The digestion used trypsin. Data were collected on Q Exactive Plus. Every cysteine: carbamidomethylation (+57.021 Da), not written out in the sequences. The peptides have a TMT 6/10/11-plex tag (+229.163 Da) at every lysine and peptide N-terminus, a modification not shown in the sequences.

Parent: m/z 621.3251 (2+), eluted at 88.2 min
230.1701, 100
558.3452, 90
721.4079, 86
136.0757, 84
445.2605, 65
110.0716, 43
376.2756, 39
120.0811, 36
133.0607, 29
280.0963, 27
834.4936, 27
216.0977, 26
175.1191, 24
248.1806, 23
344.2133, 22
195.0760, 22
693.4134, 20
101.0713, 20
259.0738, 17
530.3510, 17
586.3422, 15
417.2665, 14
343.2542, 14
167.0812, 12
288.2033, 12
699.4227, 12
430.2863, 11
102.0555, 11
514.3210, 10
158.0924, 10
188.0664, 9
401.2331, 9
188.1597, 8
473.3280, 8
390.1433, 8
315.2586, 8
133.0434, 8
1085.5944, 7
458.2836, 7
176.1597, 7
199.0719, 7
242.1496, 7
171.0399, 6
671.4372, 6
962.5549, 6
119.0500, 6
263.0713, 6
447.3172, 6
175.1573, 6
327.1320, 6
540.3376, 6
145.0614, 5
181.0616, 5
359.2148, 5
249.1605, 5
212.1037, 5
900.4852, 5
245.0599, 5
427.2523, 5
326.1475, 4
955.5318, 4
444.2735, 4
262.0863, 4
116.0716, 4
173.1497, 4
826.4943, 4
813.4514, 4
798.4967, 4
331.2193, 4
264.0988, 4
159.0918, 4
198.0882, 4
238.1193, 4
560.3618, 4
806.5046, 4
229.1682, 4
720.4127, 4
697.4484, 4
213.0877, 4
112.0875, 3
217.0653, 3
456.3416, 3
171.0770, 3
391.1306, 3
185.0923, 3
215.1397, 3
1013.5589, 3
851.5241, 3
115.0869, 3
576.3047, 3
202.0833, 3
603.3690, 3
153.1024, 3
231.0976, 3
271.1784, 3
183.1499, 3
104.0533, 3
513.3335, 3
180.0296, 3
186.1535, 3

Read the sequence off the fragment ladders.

Since the precursor at m/z 621.3251 has charge 2+, its neutral mass is 1240.636 Da.

Beginning at a proton (1.007), read the b ions from the N-terminus:
b1 344.2133: +343.2060 = N with the terminal +229.16
b2 445.2605: +101.0472 = T
b3 558.3452: +113.0847 = L/I
b4 721.4079: +163.0627 = Y
b5 834.4936: +113.0857 = L/I
b6 962.5549: +128.0613 = Q
Remainder from the last b ion to MH+ minus water: 261.08 = a mass that would fit C(+57.02) + T, or M(+15.99) + N

Sequence with mass gaps: NTLYLQ[261.08 Da]. Read L as L or I.

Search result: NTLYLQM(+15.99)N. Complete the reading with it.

Gap 261.08 -> M(+15.99)N (261.078)
Whole peptide: calculated 1240.632 Da, measured 1240.636.

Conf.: almost certain
Fragment ions: 101.0713 imm. Q, 104.0533 imm. M, 133.0607 y(1), 136.0757 imm. Y, 216.0977 y(2)-CH4SO, 230.1701 tag ion, 262.0863 y(2)-H2O, 263.0713 y(2)-NH3, 280.0963 y(2), 344.2133 b(1), 390.1433 y(3)-H2O, 391.1306 y(3)-NH3, 417.2665 a(2), 427.2523 b(2)-H2O, 445.2605 b(2), 530.3510 a(3), 540.3376 b(3)-H2O, 558.3452 b(3), 693.4134 a(4), 721.4079 b(4), 834.4936 b(5), 962.5549 b(6)